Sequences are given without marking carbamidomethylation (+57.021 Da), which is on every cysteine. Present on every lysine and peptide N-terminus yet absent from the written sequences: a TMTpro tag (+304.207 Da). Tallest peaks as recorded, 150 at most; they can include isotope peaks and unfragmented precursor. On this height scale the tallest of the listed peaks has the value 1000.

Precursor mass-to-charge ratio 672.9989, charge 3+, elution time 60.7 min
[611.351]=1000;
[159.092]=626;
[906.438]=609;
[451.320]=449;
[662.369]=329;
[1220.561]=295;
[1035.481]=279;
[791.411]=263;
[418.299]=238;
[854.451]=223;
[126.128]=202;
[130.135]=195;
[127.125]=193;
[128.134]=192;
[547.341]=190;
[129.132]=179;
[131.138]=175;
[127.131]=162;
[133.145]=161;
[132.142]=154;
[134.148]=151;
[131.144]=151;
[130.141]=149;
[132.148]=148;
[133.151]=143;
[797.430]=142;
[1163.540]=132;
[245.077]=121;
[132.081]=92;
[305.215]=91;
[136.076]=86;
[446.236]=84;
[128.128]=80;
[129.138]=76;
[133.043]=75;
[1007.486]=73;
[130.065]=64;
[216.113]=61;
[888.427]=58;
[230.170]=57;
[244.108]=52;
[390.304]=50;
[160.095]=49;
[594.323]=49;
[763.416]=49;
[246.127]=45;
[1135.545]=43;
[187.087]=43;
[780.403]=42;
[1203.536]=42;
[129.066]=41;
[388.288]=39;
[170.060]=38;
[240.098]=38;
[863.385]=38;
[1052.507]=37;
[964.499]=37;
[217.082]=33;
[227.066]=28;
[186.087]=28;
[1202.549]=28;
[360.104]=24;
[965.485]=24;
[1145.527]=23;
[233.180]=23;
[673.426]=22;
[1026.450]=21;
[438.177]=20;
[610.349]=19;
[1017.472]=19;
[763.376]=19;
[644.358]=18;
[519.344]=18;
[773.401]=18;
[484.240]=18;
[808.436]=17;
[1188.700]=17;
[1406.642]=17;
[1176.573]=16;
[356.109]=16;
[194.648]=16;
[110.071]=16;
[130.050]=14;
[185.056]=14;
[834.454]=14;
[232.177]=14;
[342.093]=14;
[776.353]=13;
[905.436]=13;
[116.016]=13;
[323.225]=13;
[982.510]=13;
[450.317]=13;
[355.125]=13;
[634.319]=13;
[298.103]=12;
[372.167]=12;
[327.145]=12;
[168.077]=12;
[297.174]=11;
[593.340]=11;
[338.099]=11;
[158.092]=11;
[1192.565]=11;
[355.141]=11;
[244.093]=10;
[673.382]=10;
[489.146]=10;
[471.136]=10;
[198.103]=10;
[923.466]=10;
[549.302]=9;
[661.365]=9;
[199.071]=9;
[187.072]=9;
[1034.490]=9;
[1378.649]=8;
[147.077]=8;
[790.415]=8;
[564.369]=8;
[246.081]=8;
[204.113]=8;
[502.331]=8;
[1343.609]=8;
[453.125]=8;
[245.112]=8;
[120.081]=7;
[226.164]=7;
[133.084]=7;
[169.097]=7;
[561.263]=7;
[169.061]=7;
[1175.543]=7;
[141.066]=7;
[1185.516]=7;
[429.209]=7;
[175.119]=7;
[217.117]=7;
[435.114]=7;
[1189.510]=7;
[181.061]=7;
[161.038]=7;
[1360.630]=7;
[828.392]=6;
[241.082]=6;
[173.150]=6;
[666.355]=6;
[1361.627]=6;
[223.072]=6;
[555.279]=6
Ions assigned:
y1+ +K: 451.320
y1++: 226.164
y2+ +C: 611.351
y3+ +W: 797.430
y4+ +G: 854.451
y5+ +Q: 982.510
b1+ +I: 418.299
b2+ +E: 547.341
b3+ +D: 662.369
b4+ +E: 791.411
b5+ +D: 906.438
b6+ +E: 1035.481
b7+ +Q: 1163.540
b8+ +G: 1220.561
b9+ +W: 1406.642
y2-H2O+: 593.340
y2-NH3+: 594.323
y3-NH3+: 780.403
y5-NH3+: 965.485
b3-H2O+: 644.358
b4-H2O+: 773.401
b5-H2O+: 888.427
b6-H2O+: 1017.472
b7-H2O+: 1145.527
b8-H2O+: 1202.549
b8-NH3+: 1203.536
a1+: 390.304
a2+: 519.344
a4+: 763.416
a6+: 1007.486
a7+: 1135.545
a8+: 1192.565
a9+: 1378.649
int. QG-CO: 158.092
int. QG: 186.087
int. GW-CO: 216.113
int. ED-CO: 217.082
int. ED-H2O: 227.066
int. GW: 244.108
int. ED: 245.077
int. DED-H2O: 342.093
int. DED: 360.104
int. QGW: 372.167
int. EDED: 489.146
immonium C(cam): 133.043
immonium W: 159.092
intact tag: 305.215
reporter ion: 126.128
reporter ion: 127.125
reporter ion: 127.131
reporter ion: 128.128
reporter ion: 128.134
reporter ion: 129.132
reporter ion: 129.138
reporter ion: 130.135
reporter ion: 130.141
reporter ion: 131.138
reporter ion: 131.144
reporter ion: 132.142
reporter ion: 132.148
reporter ion: 133.145
reporter ion: 133.151
reporter ion: 134.148
immonium W 13C: 160.095
int. GW-CO 13C: 217.117
int. GW 13C: 245.112
int. ED 13C: 246.081
Candidates:
#1 IEDEDEQGWCK - very high, 99%
Modifications: only the fixed ones
Monoisotopic mass: 2015.9756 Da
Species: Rattus norvegicus
Precursor neutral mass: 2015.975 Da

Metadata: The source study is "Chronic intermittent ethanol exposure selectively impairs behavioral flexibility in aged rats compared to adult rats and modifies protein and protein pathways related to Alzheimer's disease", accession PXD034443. Organism(s): Rattus norvegicus. Experimental condition: material: hippocampus; time: young adult (8 weeks old at start); tmt mix: ethanol gavage and water gavage rats; fraction: 11. For digestion, trypsin was used. MS instrument: Q Exactive HF.